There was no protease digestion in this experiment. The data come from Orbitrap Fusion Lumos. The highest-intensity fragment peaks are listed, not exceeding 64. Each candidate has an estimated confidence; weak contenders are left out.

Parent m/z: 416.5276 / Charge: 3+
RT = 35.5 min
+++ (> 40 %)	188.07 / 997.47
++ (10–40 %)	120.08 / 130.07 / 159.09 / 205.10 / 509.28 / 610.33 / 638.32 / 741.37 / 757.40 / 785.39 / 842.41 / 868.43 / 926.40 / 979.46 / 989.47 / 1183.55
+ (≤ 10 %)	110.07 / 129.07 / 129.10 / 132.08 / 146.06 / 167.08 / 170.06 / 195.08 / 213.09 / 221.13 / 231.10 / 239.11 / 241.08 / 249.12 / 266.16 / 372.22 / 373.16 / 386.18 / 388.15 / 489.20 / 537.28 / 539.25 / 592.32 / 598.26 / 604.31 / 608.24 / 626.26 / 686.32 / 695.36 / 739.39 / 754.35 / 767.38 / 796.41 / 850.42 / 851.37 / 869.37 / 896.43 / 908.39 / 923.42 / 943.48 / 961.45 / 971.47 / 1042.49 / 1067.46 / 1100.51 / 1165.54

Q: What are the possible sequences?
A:
  EEFTHKDGVW (confidence 0.99)

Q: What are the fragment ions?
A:
m/z 110.07: imm H
m/z 120.08: imm F
m/z 159.09: imm W
m/z 205.10: y1
m/z 231.10: a2
m/z 241.08: b2-H2O
m/z 386.18: internal FTH
m/z 388.15: b3-H2O
m/z 489.20: b4-H2O
m/z 604.31: y5
m/z 626.26: b5-H2O
m/z 741.37: y6
m/z 754.35: b6-H2O
m/z 842.41: y7
m/z 869.37: b7-H2O
m/z 926.40: b8-H2O
m/z 971.47: y8-H2O
m/z 1100.51: y9-H2O

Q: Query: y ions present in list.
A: y1, y5, y6 and y7.

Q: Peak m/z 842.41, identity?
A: The peak at m/z 842.41 belongs to y7, i.e. the last 7 residues (THKDGVW), charge 1+.

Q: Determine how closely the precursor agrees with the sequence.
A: The deviation from the calculated m/z of 416.5279 is -0.7 ppm.